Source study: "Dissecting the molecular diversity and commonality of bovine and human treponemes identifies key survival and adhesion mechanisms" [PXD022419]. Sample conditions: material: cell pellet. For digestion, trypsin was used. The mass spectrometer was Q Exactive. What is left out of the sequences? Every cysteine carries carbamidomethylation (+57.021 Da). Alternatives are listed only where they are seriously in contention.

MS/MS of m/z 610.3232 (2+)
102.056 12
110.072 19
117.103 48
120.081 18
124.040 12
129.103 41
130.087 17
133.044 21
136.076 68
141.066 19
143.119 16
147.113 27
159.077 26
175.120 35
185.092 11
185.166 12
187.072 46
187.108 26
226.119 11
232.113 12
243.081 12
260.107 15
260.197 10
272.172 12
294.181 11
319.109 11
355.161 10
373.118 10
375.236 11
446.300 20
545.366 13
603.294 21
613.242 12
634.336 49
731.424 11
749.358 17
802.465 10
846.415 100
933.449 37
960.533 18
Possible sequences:
* VCGTAADVSVIK (99%)
Modifications: only the fixed ones
Formula: C51H90N14O18S
Monoisotopic mass: 1218.6278 Da
Precursor error: +3.3 ppm
Matched intensity: 24%
Residues whose order the peaks leave open: V1-C2, G3-T4, A6-D7, S9-V10
Annotation: y1-18 at 129.10, y1-17 at 130.09, immonium C(cam) at 133.04, y1 at 147.11, a2 at 232.11, b2 at 260.11, y2 at 260.20, y4 at 446.30, y5 at 545.37, y7 at 731.42, y8 at 802.47, y10 at 960.53